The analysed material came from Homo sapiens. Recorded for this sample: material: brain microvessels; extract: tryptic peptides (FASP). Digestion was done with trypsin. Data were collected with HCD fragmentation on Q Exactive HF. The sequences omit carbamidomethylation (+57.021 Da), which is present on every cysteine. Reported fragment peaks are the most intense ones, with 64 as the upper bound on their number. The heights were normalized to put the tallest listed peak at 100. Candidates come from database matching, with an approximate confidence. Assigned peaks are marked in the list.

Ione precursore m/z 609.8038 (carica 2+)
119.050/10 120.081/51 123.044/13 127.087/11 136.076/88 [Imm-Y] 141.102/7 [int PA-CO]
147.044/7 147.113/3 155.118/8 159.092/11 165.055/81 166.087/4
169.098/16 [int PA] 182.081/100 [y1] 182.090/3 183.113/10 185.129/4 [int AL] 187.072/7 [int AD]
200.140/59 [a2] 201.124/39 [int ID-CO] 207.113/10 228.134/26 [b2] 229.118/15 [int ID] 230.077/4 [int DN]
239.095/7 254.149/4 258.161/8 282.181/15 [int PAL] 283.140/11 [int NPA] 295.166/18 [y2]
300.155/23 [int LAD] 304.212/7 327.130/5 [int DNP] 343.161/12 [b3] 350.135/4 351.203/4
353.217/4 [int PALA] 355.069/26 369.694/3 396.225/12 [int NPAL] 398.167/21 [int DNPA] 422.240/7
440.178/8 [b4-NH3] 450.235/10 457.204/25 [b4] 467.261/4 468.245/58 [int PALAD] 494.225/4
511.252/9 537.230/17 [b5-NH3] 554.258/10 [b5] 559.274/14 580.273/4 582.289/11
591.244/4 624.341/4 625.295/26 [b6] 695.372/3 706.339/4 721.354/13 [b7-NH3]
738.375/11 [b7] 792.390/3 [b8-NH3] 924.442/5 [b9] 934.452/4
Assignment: NIDNPALADIY
Assignment confidence: 99%
Error: +0.2 ppm
Explained intensity: 64%
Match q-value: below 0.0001
Source protein: WD repeat-containing protein 1 (WDR1, O75083)
Location: 44-54
Taxon: Homo sapiens
Precursor neutral mass: 1217.593 Da
Peptide ends: one end was not made by the enzyme
Order taken from the database: N1-I2, A8-D9